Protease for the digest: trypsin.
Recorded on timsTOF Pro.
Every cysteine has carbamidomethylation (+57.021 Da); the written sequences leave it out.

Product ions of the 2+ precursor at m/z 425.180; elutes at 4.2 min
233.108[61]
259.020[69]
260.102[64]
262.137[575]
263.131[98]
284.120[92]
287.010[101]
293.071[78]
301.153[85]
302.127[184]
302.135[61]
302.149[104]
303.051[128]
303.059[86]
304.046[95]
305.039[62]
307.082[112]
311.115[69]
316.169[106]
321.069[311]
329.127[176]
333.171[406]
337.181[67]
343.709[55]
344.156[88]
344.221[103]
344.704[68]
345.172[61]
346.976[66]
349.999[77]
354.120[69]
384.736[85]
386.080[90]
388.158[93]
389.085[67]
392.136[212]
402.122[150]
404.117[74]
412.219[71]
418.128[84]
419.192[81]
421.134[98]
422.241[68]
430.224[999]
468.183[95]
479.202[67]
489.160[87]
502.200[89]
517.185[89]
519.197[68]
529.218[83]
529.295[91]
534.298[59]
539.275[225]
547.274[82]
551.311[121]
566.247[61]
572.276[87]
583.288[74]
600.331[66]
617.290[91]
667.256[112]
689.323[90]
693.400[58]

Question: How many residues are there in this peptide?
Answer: 7 residues in total.

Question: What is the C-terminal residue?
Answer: It is lysine (K).

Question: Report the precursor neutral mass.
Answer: Taking the proton mass 1.00728 off the m/z and then multiplying by 2 gives 848.345 Da.

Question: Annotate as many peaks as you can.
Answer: 262.14: y2 | 333.17: y3 | 430.22: y4 | 529.30: y5 | 689.32: y6 | 345.17: y6(2+) | 321.07: b2 | 517.19: b4 | 412.22: y4-H2O | 303.06: b2-H2O | 402.12: b3-H2O | 293.07: a2 | 392.14: a3 | 260.10: internal-CV | 284.12: internal-PAD

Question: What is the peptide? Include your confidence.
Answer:
1) CCVPADK, probability 0.95

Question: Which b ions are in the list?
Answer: b2 and b4.